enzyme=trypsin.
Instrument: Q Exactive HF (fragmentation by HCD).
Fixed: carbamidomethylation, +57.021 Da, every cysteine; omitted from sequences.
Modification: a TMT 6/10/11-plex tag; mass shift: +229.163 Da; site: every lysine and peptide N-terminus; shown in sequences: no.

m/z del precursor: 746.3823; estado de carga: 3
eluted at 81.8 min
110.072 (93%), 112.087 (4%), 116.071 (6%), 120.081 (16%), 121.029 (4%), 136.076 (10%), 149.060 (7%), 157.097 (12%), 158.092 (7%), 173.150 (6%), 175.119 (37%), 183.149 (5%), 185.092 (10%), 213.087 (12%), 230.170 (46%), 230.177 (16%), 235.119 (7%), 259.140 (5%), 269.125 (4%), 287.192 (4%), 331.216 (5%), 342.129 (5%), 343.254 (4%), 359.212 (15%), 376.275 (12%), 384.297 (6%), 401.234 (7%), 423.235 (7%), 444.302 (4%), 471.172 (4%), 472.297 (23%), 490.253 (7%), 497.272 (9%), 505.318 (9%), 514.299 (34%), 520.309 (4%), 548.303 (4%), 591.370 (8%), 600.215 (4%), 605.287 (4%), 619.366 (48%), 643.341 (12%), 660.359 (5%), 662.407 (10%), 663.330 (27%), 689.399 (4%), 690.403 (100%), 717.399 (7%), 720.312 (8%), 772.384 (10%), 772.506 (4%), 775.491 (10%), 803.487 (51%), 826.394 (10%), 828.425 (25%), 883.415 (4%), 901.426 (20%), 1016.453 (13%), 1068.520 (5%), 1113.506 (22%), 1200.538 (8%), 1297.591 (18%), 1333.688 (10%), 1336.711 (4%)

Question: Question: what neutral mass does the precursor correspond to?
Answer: It comes to 2236.125 Da, via (m/z − 1.00728) × 3.

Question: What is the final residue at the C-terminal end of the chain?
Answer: Arginine, i.e. R.

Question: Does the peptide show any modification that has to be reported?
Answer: No reportable modification.

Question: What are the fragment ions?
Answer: y1 +R (175.119), y4 +PIE (514.299), y5 +E (643.341), y6 +E (772.384), y7 +E (901.426), y8 +D (1016.453), y9 +P (1113.506), y10 +S (1200.538), y11 +P (1297.591), y15++ (883.415), b1 +E (359.212), b2 +L (472.297), b3 +F (619.366), b4 +A (690.403), b5 +L (803.487), b10 (1336.711), y1-NH3 (158.092), y4-NH3 (497.272), a1 (331.216), a2 (444.302), a3 (591.370), a4 (662.407), a5 (775.491), int PS-CO (157.097), int PS (185.092), int PD (213.087), int HP (235.119), int PDE (342.129), int PDEE (471.172), int PDEEE (600.215), Imm-H (110.072), Imm-R-NH3 (112.087), Imm-F (120.081), cleaved tag (230.170)

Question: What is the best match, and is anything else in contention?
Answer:
- ELFALHPSPDEEEPIER	confident

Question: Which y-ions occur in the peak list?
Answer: y1, y4, y5, y6, y7, y8, y9, y10, y11 and y15.

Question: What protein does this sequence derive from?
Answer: Dedicator of cytokinesis protein 7 (DOCK7, Q96N67), residues 234 to 250.

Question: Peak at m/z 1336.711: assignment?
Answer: mz=1336.711; ion=b10; description=the first 10 residues (ELFALHPSPD), charge 1+